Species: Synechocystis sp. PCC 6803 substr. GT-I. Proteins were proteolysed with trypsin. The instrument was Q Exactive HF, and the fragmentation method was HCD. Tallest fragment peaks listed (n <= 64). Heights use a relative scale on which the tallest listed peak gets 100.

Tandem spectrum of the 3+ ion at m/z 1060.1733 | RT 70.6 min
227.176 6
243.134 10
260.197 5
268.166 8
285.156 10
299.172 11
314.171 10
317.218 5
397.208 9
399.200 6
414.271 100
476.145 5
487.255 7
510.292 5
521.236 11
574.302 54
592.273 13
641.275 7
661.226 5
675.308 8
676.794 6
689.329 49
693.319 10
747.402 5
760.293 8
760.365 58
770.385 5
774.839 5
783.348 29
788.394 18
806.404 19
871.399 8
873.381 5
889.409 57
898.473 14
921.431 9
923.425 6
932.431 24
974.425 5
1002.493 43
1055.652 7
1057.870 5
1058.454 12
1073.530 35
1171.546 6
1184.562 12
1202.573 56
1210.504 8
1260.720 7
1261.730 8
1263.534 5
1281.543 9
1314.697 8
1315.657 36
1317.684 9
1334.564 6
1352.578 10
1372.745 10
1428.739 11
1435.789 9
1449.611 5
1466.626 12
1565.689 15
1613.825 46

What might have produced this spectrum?
FTSGQATIDC(cam)EAANVGQLIEALEAN(deam)C(cam)PGIK [99%]

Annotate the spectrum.
227.18 → internal LI
243.13 → internal IE
260.20 → y2
268.17 → internal PGI
285.16 → internal ANV
299.17 → internal GQL
314.17 → internal IEA
317.22 → y3
399.20 → internal NVGQ
414.27 → y4
476.15 → internal DC(cam)EA
521.24 → b5
574.30 → y5
592.27 → b6
675.31 → b7-18
689.33 → y6
693.32 → b7
760.37 → y7
770.39 → y14-17^2
788.39 → b8-18
806.40 → b8
871.40 → y8-18
889.41 → y8
921.43 → b9
1002.49 → y9
1073.53 → y10
1184.56 → y11-18
1202.57 → y11
1210.50 → b11
1263.53 → b12-18
1281.54 → b12
1315.66 → y12
1334.56 → b13-18
1352.58 → b13
1428.74 → y13
1466.63 → b14
1565.69 → b15
1613.83 → y15

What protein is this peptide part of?
Putative sulfur carrier protein slr0821 (slr0821, P74060), residues 32 to 61.

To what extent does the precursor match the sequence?
Error +0.7 ppm vs. calculated m/z 1060.1726.

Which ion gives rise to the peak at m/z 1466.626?
m/z 1466.626 is assigned as b14, that is, the first 14 residues (FTSGQATIDCEAAN), charge 1+.